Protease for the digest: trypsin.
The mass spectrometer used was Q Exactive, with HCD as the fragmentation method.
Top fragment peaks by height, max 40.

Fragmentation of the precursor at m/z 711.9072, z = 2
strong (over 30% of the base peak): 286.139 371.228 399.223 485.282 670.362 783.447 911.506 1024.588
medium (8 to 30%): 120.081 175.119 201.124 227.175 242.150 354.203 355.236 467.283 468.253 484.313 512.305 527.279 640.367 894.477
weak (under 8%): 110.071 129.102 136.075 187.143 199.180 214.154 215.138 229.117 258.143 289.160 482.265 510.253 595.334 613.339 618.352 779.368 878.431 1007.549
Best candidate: IGDILQIGQPVNR
Reliability: high, 99%
Theoretical neutral mass: 1421.7991 Da; Share of listed intensity explained: 85%; Backbone bonds with an ion: 9 of 12; Observed mass: 1421.800 Da
Fragment annotation: 175.119 is y1, 289.160 is y2, 485.282 is y4, 613.339 is y5, 670.362 is y6, 783.447 is y7, 911.506 is y8, 1024.588 is y9, 286.139 is b3, 399.223 is b4, 512.305 is b5, 640.367 is b6, 468.253 is y4-NH3, 894.477 is y8-NH3, 258.143 is a3, 371.228 is a4, 484.313 is a5, 199.180 is int. IL-CO, 201.124 is int. DI-CO, 214.154 is int. LQ-CO, 227.175 is int. IL, 229.117 is int. DI, 242.150 is int. LQ, 355.236 is int. ILQ